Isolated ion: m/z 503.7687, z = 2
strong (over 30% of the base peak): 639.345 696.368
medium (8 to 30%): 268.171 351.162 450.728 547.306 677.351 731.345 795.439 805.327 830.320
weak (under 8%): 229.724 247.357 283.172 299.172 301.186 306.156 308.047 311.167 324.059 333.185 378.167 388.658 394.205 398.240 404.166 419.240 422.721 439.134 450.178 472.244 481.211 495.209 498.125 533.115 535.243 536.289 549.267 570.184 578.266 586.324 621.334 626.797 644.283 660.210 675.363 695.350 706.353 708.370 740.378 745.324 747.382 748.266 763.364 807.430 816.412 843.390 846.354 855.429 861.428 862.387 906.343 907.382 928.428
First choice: [Gln->pyro-Glu]-QKAHVTDPK
Probability correct: 0.55
Other contenders: none of these [0.45]
Ion assignments: 283.17 = a3, 311.17 = b3, 547.31 = b5, 696.37 = y6, 763.36 = b7, 843.39 = b8-17

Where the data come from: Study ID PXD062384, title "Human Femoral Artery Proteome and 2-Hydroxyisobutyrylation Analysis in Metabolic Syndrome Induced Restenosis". The sample derives from Homo sapiens. Proteolysis was carried out with trypsin. Measured on timsTOF Pro. Where isotope peaks gave a fragment's charge, it was converted to its singly charged m/z.